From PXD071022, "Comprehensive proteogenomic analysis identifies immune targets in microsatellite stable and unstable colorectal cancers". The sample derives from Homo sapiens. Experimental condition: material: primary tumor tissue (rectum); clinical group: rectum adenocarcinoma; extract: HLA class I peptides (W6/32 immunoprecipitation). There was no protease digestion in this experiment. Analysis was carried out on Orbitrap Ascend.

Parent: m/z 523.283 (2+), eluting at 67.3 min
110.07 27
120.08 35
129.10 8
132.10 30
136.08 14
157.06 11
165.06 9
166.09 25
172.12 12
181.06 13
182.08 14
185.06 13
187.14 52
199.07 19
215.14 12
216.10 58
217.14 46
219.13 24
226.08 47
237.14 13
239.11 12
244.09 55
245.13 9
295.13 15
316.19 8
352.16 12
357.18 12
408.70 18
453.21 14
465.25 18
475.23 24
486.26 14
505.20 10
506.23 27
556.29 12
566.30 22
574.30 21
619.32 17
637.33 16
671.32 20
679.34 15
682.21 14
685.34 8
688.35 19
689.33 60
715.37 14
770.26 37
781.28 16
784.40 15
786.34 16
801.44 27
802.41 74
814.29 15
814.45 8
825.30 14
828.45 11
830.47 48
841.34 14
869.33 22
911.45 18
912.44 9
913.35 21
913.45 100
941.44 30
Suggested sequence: MLIEKDPSL
Posterior probability: 0.90
Monoisotopic mass: 1044.5525 Da; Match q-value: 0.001
What each peak is: 217.14 (a2+), 132.10 (y1+), 801.44 (y7+), 219.13 (y2+), 688.35 (y6+), 357.18 (b6-NH3++), 245.13 (b2+), 316.19 (y3+)
Probable second peptide in the scan: NEIDVHTAF [z=2] - 166.09 (y1+), 244.09 (b2+), 475.23 (y4+), 574.30 (y5+), 689.33 (y6+), 802.41 (y7+)